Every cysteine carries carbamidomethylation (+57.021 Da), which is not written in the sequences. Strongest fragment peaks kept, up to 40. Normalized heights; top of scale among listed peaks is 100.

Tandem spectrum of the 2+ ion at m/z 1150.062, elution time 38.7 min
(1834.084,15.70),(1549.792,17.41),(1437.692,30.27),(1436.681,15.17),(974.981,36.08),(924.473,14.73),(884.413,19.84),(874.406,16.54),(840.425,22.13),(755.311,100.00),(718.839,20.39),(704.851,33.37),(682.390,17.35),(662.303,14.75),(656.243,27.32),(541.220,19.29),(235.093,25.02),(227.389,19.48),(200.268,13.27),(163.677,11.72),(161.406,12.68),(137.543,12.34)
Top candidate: SGMHQDVPKEDVIIESVTVSE 0.90
From protein: Peptidyl-prolyl cis-trans isomerase B (ppiB, P23869)
Protein positions: 144-164
Species: Escherichia coli
Observed mass: 2298.109 Da
Order taken from the database: S1-Q5, P8-V12, E15-V19, S20-E21
Ion assignments: [(235.093, "y2 +SE"), (541.220, "b5"), (656.243, "b6 +D"), (755.311, "b7 +V"), (662.303, "b12++"), (1436.681, "b13 +I"), (718.839, "b13++"), (1549.792, "b14 +I"), (874.406, "b16-H2O++"), (974.981, "b18-NH3++")]

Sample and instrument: The study covers Escherichia coli and Saccharomyces cerevisiae. Sample conditions: material: recombinant Trx-Pol32 RBM (aa 248-264) fusion protein expressed in E. coli; treatment: in vitro kinase reaction with TAP-tagged Cka2. Digested with trypsin. Peptides were fragmented with HCD and the spectra were recorded on Orbitrap Exploris 480.